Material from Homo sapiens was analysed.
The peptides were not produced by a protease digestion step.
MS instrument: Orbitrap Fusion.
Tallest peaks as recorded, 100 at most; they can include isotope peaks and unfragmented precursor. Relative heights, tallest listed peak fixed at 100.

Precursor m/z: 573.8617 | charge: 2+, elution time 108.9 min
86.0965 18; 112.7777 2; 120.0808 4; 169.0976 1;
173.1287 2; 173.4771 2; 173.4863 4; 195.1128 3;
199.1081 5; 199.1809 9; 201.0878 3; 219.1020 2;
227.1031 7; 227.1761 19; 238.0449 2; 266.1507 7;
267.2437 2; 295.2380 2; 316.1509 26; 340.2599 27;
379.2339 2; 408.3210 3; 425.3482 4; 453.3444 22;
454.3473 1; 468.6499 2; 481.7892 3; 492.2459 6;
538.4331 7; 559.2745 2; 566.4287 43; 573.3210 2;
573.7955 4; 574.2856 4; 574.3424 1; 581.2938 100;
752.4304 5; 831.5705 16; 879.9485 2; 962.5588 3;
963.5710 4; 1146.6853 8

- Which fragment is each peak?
  y3: 316.1509
y6: 581.2938
b2: 227.1761
b3: 340.2599
b4: 453.3444
b5: 566.4287
b8: 831.5705
y2-H2O: 201.0878
a2: 199.1809
a4: 425.3482
a5: 538.4331
internal PA: 169.0976
internal PP: 195.1128
internal PE-CO: 199.1081
internal PE: 227.1031
internal PPA: 266.1507
internal LPPA: 379.2339
internal PPAPE: 492.2459
imm(L/I): 86.0965
b4 isotope: 454.3473

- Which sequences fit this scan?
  {"LLLLLPPAPEA": "firm, 99%"}

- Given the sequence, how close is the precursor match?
  The mass error is +2.5 ppm, as the calculated m/z is 573.8603.